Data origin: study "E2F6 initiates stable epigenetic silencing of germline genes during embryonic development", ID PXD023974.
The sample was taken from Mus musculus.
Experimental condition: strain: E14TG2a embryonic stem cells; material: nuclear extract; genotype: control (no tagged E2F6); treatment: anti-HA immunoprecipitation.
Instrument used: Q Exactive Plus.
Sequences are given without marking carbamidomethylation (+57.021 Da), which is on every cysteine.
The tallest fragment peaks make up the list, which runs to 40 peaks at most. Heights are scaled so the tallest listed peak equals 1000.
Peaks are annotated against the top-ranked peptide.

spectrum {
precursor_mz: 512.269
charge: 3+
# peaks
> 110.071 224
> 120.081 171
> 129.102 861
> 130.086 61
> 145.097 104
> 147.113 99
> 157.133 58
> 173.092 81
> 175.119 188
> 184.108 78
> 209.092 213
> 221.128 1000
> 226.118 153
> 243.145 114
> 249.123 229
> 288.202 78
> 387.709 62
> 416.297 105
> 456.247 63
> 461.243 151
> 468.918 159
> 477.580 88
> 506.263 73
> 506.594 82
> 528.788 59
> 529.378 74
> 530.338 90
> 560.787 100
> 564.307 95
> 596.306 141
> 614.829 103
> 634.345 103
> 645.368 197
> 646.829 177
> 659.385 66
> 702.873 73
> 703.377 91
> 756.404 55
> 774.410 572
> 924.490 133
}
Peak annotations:
175.119,y1+ +R
288.202,y2+ +I
416.297,y3+ +K
529.378,y4+ +I
560.787,y9++
596.306,y10++ +A
646.829,y11++ +T
243.145,b2+ +NK
659.385,y5-NH3+
528.788,y9-CH4SO++
564.307,y10-CH4SO++
614.829,y11-CH4SO++
226.118,b2-NH3+
506.263,p-H2O+++
506.594,p-NH3+++
Shortlist:
- NKTAGEEEM(ox)IKIR [near certain]
Theoretical neutral mass: 1533.7821 Da | Intensity explained: 24% | Protein: Protein FRG1 (Frg1, P97376) | Taxon: Mus musculus | Order not shown by the fragments: N1-K2, G5-M9